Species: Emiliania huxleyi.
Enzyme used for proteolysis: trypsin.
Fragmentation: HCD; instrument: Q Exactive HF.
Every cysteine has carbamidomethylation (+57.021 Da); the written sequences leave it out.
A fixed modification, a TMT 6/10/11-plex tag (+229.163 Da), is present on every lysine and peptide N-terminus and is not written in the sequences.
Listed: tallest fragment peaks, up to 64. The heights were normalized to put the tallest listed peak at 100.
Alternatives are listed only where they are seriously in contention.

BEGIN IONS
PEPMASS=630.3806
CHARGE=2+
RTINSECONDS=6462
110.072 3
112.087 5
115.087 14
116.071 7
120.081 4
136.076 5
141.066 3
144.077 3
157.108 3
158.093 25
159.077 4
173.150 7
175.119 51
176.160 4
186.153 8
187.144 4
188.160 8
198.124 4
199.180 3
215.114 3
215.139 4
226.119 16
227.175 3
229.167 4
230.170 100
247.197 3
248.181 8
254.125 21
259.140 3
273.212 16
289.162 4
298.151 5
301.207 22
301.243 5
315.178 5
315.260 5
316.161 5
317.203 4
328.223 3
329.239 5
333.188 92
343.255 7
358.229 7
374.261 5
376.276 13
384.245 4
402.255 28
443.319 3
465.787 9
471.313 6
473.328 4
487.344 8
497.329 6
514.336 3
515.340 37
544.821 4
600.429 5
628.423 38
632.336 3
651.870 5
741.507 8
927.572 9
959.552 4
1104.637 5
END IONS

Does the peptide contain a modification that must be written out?
Modifications to report: none.

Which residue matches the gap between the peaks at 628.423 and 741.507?
Delta = 113.084; match: leucine or isoleucine (L/I) (residue mass 113.084).

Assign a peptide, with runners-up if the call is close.
#1 ATLILADGTR [0.99]

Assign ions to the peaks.
y1 (175.119); y3 (333.188); y6 (632.336); y9 (959.552); b1 (301.207); b2 (402.255); b3 (515.340); b4 (628.423); b5 (741.507); b7 (927.572); y1-H2O (157.108); y1-NH3 (158.093); y2-NH3 (259.140); y3-H2O (315.178); y3-NH3 (316.161); b2-H2O (384.245); b3-H2O (497.329); a1 (273.212); a2 (374.261); a3 (487.344); a4 (600.429); internal-GT-H2O (141.066); internal-GT (159.077); internal-TL-CO (187.144); internal-LI-CO (199.180); internal-TL (215.139); internal-LI (227.175); internal-TLI (328.223); R-NH3 immonium (112.087); whole tag (230.170)